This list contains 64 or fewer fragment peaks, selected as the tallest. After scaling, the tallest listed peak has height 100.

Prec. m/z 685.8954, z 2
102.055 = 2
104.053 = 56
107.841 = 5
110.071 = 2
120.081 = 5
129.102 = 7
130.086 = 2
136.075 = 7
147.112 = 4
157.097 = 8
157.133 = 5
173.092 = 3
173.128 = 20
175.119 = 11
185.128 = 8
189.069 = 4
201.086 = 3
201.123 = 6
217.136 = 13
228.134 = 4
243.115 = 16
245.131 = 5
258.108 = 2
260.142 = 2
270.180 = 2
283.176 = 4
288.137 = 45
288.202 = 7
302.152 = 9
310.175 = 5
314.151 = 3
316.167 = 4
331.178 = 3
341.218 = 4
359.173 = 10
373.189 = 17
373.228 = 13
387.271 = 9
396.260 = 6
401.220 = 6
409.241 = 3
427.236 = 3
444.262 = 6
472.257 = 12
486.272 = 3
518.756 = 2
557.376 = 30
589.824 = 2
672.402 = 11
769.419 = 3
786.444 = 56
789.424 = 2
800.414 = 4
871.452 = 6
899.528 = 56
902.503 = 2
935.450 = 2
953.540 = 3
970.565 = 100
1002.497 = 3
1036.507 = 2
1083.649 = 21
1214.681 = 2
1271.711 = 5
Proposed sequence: VGMIAINDGIVLR
ID confidence: 99%
Next best: none close
Calculated monoisotopic mass: 1369.7752 Da
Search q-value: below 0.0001
Neutral mass: 1369.776 Da
Marked peaks: y9 970.57, imm M 104.05, y8 899.53, y7 786.44, b3 288.14, y5 557.38, y10 1083.65, int. GMIA 373.19, a4 373.23, int. MI-28 217.14, b5 472.26, y6 672.40, y1 175.12, y3 387.27, int. GMI 302.15, b2 157.10, int. IA 185.13, a2 129.10, y2 288.20, b4 401.22, a5 444.26, y12 1271.71, int. IA-28 157.13, int. MI 245.13, int. MIA 316.17, int. GM 189.07, int. IN 228.13, y9-17 953.54, y7-17 769.42, a3 260.14, int. GIV 270.18, y11 1214.68
Likely co-fragmented peptide: SLSAGHLDATTMADYLVYK (3+, m/z 686.01): y1 147.11, b2 201.12, y2 310.18, y3 409.24, y6 800.41, y7 871.45, y8 1002.50

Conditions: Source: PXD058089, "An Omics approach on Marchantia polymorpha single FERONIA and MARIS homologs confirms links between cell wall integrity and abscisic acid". Species sampled: Marchantia polymorpha. The protease here was trypsin. Mass spectrometer: Q Exactive Plus. Fragmentation method: HCD.